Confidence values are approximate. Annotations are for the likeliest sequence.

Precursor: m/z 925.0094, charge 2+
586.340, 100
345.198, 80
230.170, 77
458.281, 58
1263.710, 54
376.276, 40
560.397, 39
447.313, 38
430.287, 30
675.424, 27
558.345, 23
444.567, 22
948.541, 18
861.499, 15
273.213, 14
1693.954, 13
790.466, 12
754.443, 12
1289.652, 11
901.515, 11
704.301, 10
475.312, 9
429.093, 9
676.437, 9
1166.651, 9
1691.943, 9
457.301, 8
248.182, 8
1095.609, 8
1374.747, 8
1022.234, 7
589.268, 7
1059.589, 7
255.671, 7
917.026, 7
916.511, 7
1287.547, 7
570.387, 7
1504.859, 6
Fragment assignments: 230.170: cleaved tag; 345.198: b1+; 376.276: y1+; 430.287: a2+; 447.313: y2+; 458.281: b2+; 558.345: a3+; 560.397: y3+; 586.340: b3+; 675.424: y4+
Candidate sequences:
1. (tmt)-DIQPAFSADDIAK(tmt), 0.99
Elemental formula: C77[13C]8H135N17[15N]2O26
Mass error: +0.4 ppm
Intensity explained: 61%
Bond coverage: 7 of 12
Source protein: DNA replication licensing factor MCM3 (Mcm3, D3ZFP4)
Protein positions: 271-283
Taxon: Rattus norvegicus

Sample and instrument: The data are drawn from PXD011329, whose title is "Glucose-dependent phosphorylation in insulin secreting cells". The sample material stems from Rattus norvegicus. Sample details: strain: INS-1E; material: cell lysate; medium: Krebs-Ringer bicarbonate HEPES buffer; multiplexed conditions: high glucose 16.7 mM and low glucose 2.5 mM at 5, 30 and 60 min. Enzyme: trypsin. The instrument used was LTQ Orbitrap Elite.